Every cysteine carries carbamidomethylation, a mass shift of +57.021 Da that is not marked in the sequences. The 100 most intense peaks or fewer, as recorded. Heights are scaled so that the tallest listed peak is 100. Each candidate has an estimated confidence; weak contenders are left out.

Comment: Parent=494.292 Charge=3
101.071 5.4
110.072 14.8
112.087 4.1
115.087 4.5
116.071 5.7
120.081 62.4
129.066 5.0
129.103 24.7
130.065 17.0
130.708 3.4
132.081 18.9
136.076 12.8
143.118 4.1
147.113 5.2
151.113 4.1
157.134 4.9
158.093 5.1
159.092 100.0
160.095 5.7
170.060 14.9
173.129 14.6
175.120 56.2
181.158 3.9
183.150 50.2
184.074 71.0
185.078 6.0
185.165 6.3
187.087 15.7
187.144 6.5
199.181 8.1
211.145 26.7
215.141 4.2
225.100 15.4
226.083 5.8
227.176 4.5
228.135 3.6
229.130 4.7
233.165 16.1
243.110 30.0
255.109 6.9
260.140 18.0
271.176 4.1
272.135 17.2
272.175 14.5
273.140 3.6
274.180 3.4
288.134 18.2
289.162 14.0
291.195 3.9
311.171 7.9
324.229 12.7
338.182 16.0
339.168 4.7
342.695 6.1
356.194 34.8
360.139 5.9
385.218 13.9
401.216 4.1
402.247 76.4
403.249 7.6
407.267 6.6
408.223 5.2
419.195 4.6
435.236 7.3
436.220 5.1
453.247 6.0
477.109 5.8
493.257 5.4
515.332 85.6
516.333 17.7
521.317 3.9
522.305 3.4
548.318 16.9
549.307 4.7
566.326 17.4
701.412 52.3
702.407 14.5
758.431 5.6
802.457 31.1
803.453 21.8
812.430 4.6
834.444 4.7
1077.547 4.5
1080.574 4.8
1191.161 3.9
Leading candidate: QNLPIITWLLNR
Confidence: firm, 99%
Modifications: none
Chemical formula: C69H113N19O17
Calculated monoisotopic mass: 1479.8562 Da
Protein match: Dolichol-phosphate mannosyltransferase subunit 1 (dpm, Q7S920)
Measured neutral mass: 1479.854 Da
Order not fixed by the main ion series: Q1-N2
Annotated peaks:
ion	m/z
y(1)	175.120
y(2)	289.162
y(3)	402.247
y(4)	515.332
y(5)	701.412
y(6)	802.457
b(2)	243.110
b(3)	356.194
b(4)	453.247
b(5)	566.326
y(1)-NH3	158.093
y(2)-NH3	272.135
y(3)-NH3	385.218
y(5)-NH3 2+	342.695
b(2)-H2O	225.100
b(2)-NH3	226.083
b(3)-H2O	338.182
b(3)-NH3	339.168
b(4)-H2O	435.236
b(4)-NH3	436.220
b(5)-H2O	548.318
b(5)-NH3	549.307
a(1)	101.071
internal-LP-CO	183.150
internal-IT-CO	187.144
internal-II-CO	199.181
internal-LP	211.145
internal-IT	215.141
internal-II	227.176
internal-NL	228.135
internal-TW-CO	260.140
internal-TW	288.134
internal-LPI	324.229
immonium R-NH3	112.087
immonium W	159.092
immonium W isotope	160.095
y(2)-NH3 isotope	273.140
y(3) isotope	403.249
y(4) isotope	516.333
y(6) isotope	803.453

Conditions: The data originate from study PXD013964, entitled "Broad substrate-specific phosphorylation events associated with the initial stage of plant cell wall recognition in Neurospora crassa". Organism(s): Neurospora crassa. Sample conditions: strain: FGSC 2489; genotype: wild type; medium: Vogel's salts, pre-grown on 2% sucrose; treatment: D-xylose; dose: 2 mM; time: 2 minute. The protease here was trypsin. What were the spectra measured on? Q Exactive.